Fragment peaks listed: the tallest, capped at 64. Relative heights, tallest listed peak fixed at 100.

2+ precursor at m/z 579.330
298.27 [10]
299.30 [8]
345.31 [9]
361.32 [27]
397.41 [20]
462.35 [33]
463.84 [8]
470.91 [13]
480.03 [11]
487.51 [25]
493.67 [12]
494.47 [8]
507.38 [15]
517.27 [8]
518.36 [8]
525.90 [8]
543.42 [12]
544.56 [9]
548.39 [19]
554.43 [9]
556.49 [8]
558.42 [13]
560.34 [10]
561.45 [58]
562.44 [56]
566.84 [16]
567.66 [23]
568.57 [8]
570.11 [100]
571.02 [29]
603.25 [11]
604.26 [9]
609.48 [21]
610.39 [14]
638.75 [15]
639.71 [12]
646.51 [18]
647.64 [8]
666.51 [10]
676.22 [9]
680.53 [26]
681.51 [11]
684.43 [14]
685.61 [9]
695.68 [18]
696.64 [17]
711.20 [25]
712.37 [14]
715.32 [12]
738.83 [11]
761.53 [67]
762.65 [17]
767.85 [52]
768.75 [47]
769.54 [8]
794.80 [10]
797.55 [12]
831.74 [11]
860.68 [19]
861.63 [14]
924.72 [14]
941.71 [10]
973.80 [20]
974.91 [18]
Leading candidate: LALVDAITGER
Estimated probability: 0.99
Runners-up: none
Chemical formula: C50H88N14O17; Calculated mass: 1156.6452 Da; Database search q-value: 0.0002; Residues the ladder does not order: L1-A2, A6-I7, G9-R11
Annotated peaks: 298.27 b3; 361.32 y3; 397.41 b4; 462.35 y4; 487.51 y9^2+; 558.42 y5-NH3; 570.11 precursor-H2O^2+; 646.51 y6; 647.64 y6 iso1; 761.53 y7; 762.65 y7 iso1; 797.55 b8; 860.68 y8; 973.80 y9

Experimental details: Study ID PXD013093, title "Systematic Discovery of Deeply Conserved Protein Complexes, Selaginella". Sample from Selaginella moellendorffii. The sample: run type: fraction series; material: green tissue; extract: native protein extract, size exclusion chromatography; fraction: SEC fraction 06. The proteins underwent trypsin digestion. Which instrument? Orbitrap Fusion Lumos. Fragments were measured at unit resolution, so match them within 0.5 m/z.